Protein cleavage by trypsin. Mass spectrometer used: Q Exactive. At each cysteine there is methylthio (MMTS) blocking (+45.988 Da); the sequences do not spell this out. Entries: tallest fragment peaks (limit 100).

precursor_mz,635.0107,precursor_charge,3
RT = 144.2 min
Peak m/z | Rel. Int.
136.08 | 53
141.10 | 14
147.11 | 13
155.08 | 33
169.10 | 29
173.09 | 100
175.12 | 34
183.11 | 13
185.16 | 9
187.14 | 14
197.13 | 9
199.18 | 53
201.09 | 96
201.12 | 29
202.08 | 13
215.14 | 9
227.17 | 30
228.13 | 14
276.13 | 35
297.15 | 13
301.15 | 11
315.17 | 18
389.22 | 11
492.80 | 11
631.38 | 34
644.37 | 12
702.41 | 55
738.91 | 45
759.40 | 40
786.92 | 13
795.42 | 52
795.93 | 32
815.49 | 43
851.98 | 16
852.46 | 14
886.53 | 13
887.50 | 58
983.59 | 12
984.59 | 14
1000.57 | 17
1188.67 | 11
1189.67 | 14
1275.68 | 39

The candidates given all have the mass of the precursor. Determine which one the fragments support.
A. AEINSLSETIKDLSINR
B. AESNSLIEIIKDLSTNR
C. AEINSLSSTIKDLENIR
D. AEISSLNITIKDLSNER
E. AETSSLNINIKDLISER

Option C.

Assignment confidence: 99%
What each peak is: 173.09 [a2], 175.12 [y1], 183.11 [int(SL-H2O)], 187.14 [int(TI-CO)], 197.13 [int(TI-H2O)], 201.09 [b2], 201.12 [int(SL)], 202.08 [int(NS)], 215.14 [int(TI)], 228.13 [int(IN)], 297.15 [int(INS-H2O)], 315.17 [int(INS)], 644.37 [y5], 759.40 [y6], 786.92 [y14-NH3++], 795.42 [y14++], 851.98 [y15++], 887.50 [y7], 1000.57 [y8], 1188.67 [y10], 1189.67 [y10 M+1], 1275.68 [y11]